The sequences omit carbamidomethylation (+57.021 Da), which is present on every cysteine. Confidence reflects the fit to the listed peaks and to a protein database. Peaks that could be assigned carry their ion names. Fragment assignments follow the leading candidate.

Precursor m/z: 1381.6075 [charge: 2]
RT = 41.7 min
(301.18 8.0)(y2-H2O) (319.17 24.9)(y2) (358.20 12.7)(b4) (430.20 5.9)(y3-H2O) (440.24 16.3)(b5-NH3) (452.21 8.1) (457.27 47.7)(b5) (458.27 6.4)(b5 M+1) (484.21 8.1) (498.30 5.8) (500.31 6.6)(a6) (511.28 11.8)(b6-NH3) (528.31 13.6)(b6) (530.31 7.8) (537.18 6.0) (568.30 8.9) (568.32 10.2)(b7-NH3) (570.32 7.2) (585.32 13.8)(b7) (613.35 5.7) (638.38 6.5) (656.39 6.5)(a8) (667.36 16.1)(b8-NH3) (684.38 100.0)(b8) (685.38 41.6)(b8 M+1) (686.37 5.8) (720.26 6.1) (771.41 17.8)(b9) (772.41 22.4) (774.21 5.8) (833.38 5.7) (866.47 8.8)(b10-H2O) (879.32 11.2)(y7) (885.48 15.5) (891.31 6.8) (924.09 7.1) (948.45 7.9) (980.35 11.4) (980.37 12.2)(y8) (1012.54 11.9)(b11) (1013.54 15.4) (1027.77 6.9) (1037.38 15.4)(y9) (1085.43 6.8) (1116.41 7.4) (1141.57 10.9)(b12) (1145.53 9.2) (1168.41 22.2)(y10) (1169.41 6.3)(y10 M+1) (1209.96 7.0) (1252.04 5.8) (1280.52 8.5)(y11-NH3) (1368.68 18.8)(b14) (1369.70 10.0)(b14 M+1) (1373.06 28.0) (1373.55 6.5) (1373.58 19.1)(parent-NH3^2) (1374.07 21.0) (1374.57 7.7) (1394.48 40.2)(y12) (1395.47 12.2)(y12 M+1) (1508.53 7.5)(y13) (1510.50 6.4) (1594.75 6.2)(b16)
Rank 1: SGVNVAGVSLQELNPEMGTDNDSENW
Confidence: secure, 99%
Not ruled out: none in contention
PTMs: none
Monoisotopic mass: 2761.2137 Da
Error: -4.8 ppm
Species: Homo sapiens
Order not fixed by the main ion series: S1-N4, L10-Q11, P15-E16, D20-E24, N25-W26

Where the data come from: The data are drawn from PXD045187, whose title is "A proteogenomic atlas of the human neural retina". Source organism: Homo sapiens. Conditions of this sample: material: neural retina; clinical group: healthy (no visual impairment). Digestion enzyme: chymotrypsin. What were the spectra measured on? timsTOF Pro 2. Expect fragment mass errors of up to 0.5 m/z.